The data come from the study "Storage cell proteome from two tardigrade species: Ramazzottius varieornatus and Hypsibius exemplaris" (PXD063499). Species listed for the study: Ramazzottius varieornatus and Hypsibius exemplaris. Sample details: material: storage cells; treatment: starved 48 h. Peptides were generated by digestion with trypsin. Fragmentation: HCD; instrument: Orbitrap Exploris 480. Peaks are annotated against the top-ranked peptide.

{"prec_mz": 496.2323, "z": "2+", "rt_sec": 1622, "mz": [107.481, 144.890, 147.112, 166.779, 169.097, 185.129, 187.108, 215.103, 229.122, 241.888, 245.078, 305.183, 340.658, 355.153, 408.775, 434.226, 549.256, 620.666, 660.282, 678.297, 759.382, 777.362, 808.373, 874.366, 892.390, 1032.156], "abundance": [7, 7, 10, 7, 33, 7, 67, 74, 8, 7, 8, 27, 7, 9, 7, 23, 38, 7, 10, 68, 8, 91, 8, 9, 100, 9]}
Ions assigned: 147.112: y(1); 187.108: a(2); 215.103: b(2); 245.078: internal ED; 305.183: y(3); 434.226: y(4); 549.256: y(5); 660.282: y(6)-H2O; 678.297: y(6); 777.362: y(7); 892.390: y(8)
Putative peptide: VDVEDEGTK 0.99
PTMs: none | Elemental formula: C40H66N10O19 | Share of listed intensity explained: 78% | From protein: TEP1-F (BV898_06922, A0A1W0WV32) | Organism: Hypsibius exemplaris | Measured neutral mass: 990.450 Da | Order not shown by the fragments: G7-T8